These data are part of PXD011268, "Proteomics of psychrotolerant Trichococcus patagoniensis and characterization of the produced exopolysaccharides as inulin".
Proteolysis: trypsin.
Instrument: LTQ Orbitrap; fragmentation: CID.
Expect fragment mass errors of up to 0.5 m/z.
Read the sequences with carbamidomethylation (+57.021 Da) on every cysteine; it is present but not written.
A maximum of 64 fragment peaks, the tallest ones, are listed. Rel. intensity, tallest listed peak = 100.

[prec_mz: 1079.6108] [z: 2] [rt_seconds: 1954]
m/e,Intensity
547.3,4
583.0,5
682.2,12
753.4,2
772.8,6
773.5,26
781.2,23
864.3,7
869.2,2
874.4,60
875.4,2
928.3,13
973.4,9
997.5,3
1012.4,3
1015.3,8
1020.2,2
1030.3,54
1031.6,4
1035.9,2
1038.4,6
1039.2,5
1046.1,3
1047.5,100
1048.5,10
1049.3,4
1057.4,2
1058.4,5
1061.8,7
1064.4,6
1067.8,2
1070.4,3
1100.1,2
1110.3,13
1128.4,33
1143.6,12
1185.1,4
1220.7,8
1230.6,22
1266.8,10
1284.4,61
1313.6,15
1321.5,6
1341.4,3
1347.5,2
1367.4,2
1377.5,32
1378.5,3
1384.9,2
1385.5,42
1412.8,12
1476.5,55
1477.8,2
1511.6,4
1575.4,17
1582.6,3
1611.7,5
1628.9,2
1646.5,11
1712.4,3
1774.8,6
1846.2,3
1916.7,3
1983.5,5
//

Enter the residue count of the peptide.
It contains 21 residues.

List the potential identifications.
KIAAQAVVM(ox)SIGVTPETSLAR
Confidence in the match: almost certain

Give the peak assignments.
ion	m/z
y7	773.5
y8	874.4
y9	973.4
y10	1030.3
y11	1143.6
y12	1230.6
y13	1377.5
y14	1476.5
y15	1575.4
y16	1646.5
y17	1774.8
y19	1916.7
b6	583.0
b7	682.2
b8	781.2
b9	928.3
b10	1015.3
b11	1128.4
b13	1284.4
b14	1385.5
b16	1611.7
y10-H2O	1012.4
b10-H2O	997.5
b11-H2O	1110.3
b14-H2O	1367.4
a8	753.4
prec-H2O^2	1070.4
y8 13C	875.4
y13 13C	1378.5

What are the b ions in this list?
b6, b7, b8, b9, b10, b11, b13, b14 and b16.